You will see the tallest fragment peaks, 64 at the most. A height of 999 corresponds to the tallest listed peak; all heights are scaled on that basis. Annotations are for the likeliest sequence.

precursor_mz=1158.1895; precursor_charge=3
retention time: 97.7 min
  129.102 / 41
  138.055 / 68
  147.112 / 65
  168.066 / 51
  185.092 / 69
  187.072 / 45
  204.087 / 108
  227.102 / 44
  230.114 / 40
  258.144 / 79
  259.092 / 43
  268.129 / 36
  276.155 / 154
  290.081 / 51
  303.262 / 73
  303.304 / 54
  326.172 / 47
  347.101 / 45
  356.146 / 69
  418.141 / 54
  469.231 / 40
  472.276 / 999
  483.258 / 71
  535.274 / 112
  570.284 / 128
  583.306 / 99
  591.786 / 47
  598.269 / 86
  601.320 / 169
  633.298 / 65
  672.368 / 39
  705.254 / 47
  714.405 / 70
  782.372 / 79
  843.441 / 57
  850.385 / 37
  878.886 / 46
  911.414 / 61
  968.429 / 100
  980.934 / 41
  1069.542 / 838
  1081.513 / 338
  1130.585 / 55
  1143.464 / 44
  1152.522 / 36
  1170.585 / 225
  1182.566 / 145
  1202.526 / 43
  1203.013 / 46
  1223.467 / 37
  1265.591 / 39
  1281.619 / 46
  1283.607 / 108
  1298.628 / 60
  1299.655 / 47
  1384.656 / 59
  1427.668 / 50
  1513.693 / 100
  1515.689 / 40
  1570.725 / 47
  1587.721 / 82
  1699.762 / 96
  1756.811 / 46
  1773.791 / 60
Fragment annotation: y1 at 147.112, y2 at 276.155, y4 at 472.276, y5 at 601.320, y6 at 714.405, y7 at 843.441, y9 at 1069.542, y9(2+) at 535.274, y10 at 1170.585, y11 at 1298.628, y12 at 1427.668, y13 at 1587.721, y15 at 1773.791, b5 at 483.258, b6 at 570.284, b8 at 782.372, b9 at 911.414, b10 at 968.429, b11 at 1081.513, b12 at 1182.566, b12(2+) at 591.786, b13 at 1283.607, b14 at 1384.656, b15 at 1513.693, b16 at 1570.725, b17 at 1699.762, b17(2+) at 850.385, b18 at 1756.811, b18(2+) at 878.886, b23(2+) at 1202.526, y1-H2O at 129.102, y2-H2O at 258.144, y5-H2O at 583.306, y11-NH3 at 1281.619, b13-H2O at 1265.591, b13-H2O(2+) at 633.298, b22-NH3(2+) at 1143.464, parent-NH3(3+) at 1152.522, internal SP at 185.092, internal EG at 187.072, internal PE at 227.102, internal QT at 230.114, internal EE at 259.092, internal EC(cam) at 290.081, internal EPV at 326.172, internal GEC(cam) at 347.101, internal PEE at 356.146, internal C(cam)EQ at 418.141, internal PEEL at 469.231, internal PEELE at 598.269
Assignment: KGPAESPDEGITTTEGEGEC(cam)EQTPEELEPVEK 0.99
PTMs: carbamidomethylation on C20
Formula: C143H226N36O62S
Matched intensity: 88%
Bonds covered: 24 of 31
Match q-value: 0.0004
Protein: Microtubule-associated protein 1B (MAP1B, P46821)
Position in protein: 886-917
Observed mass: 3471.547 Da
Specificity: one end was not made by the enzyme
Order not shown by the fragments: K1-E5, P7-D8, P24-E25, P29-V30

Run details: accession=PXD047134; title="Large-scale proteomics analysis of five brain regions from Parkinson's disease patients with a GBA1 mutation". The sample derives from Homo sapiens. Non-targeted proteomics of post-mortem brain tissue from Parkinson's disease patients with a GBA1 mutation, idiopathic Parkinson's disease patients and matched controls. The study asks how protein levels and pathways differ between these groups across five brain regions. Sample details: material: brain tissue; clinical group: control. Digestion of the proteins employed trypsin. Spectra from Q Exactive HF, fragmentation method HCD.